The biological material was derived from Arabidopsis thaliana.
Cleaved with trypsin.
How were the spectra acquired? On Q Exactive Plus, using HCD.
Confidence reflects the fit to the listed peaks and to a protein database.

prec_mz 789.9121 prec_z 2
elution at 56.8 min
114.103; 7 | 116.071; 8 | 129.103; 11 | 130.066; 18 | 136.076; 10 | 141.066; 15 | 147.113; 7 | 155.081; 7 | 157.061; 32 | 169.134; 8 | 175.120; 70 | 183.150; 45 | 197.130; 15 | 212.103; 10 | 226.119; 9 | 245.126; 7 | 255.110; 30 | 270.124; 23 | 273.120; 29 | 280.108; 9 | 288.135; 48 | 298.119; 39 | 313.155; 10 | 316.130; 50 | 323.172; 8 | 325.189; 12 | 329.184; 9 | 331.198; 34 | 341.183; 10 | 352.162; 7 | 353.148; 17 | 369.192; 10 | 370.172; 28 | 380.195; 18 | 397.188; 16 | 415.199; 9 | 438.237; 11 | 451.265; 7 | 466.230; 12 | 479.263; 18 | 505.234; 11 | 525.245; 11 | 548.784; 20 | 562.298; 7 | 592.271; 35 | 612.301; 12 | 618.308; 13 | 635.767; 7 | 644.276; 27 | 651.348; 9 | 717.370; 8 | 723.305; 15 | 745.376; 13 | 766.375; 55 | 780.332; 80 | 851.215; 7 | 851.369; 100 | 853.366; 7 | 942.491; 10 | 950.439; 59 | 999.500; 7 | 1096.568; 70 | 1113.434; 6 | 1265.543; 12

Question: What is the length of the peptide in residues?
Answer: It contains 16 residues.

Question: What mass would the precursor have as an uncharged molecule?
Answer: (m/z − 1.00728) × 2 = 1577.810 Da.

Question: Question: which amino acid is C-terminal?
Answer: Lysine (K).

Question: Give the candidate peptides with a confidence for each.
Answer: GTNPIPGPQVTADPSK - 0.99

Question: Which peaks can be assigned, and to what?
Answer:
m/z 129.103: y(1)-H2O
m/z 141.066: b(2)-H2O
m/z 147.113: y(1)
m/z 245.126: a(3)
m/z 255.110: b(3)-H2O
m/z 273.120: b(3)
m/z 325.189: internal NPI
m/z 329.184: internal QVT
m/z 331.198: y(3)
m/z 352.162: b(4)-H2O
m/z 353.148: b(4)-NH3
m/z 370.172: b(4)
m/z 380.195: internal PGPQ
m/z 466.230: b(5)-NH3
m/z 479.263: internal PGPQV
m/z 548.784: y(11)++
m/z 562.298: b(6)-H2O
m/z 612.301: internal PQVTAD
m/z 618.308: y(6)
m/z 717.370: y(7)
m/z 942.491: y(9)
m/z 999.500: y(10)
m/z 1096.568: y(11)